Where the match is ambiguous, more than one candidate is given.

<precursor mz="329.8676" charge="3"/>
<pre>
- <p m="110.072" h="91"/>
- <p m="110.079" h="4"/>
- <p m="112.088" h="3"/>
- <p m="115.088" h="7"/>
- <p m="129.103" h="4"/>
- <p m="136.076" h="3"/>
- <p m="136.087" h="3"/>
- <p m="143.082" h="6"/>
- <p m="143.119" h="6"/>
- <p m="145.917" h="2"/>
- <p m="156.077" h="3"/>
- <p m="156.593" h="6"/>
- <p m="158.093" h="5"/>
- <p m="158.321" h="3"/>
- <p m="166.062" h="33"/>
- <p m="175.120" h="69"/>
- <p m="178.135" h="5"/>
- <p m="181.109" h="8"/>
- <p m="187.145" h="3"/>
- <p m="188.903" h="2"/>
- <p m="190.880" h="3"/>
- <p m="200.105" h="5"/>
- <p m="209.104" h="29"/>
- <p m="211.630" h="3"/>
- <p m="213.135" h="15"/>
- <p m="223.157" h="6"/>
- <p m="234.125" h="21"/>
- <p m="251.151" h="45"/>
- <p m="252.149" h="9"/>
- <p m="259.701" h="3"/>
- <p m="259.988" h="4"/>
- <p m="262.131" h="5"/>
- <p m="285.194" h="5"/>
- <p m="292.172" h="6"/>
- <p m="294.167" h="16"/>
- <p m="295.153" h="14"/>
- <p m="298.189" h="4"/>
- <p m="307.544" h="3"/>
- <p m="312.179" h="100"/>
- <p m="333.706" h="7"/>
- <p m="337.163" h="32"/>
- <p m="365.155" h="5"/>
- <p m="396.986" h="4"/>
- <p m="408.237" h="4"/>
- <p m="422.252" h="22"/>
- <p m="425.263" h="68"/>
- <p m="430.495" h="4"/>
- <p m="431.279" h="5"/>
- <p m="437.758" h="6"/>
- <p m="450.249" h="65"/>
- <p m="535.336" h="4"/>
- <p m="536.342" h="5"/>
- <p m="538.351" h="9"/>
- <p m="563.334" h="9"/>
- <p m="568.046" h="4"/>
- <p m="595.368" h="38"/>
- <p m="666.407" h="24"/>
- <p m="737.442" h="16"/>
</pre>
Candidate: IHAAGIIHR (secure, 99%)
Precursor error: +3.6 ppm
Matched intensity: 83%
Protein: Mitogen-activated protein kinase 12 (MAPK12, P53778)
Organism: Homo sapiens
Observed mass: 986.581 Da
Order not shown by the fragments: none
Ion assignments: 175.120 = y1 +R, 312.179 = y2 +H, 156.593 = y2++, 425.263 = y3 +I, 213.135 = y3++, 538.351 = y4 +I, 595.368 = y5 +G, 298.189 = y5++, 666.407 = y6 +A, 333.706 = y6++, 737.442 = y7 +A, 437.758 = y8++ +H, 292.172 = y8+++, 251.151 = b2 +IH, 450.249 = b5 +AAG, 563.334 = b6 +I, 158.093 = y1-NH3, 294.167 = y2-H2O, 295.153 = y2-NH3, 408.237 = y3-NH3, 223.157 = a2, 422.252 = a5, 535.336 = a6, 115.088 = int(AA-CO), 143.082 = int(AA), 181.109 = int(HA-CO), 200.105 = int(AAG), 209.104 = int(HA), 337.163 = int(HAAG), 110.072 = immonium H, 112.088 = immonium R-NH3

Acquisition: Taxon: Homo sapiens. Peptides were fragmented with HCD.